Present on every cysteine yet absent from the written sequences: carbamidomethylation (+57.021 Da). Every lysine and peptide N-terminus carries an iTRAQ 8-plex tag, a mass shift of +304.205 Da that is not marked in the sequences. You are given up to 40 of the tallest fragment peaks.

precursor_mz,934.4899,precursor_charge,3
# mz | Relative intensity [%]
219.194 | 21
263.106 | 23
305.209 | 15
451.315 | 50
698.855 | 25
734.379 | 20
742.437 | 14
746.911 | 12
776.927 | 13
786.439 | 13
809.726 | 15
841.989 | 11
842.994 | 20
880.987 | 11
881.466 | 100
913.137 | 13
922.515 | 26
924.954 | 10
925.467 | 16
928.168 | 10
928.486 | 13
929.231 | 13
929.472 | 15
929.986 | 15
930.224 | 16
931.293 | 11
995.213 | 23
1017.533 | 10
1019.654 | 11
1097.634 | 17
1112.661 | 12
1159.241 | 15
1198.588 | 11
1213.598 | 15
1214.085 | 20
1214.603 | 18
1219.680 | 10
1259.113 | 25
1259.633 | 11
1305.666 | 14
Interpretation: VAGM[Oxidation]VFDDALGAIVEAPGDTTK
How sure: low
Close rivals: nothing close
Assigned peaks: y1 (451.315), y15^2 (881.466), y6 (922.515), p-H2O^3 (928.486), y16-H2O^2 (929.986)

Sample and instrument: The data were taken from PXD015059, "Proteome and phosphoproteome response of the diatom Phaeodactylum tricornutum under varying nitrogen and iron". The sample comes from Phaeodactylum tricornutum. Sample details: material: cells. The peptides result from digestion with trypsin. The peptides were measured on LTQ Orbitrap Velos.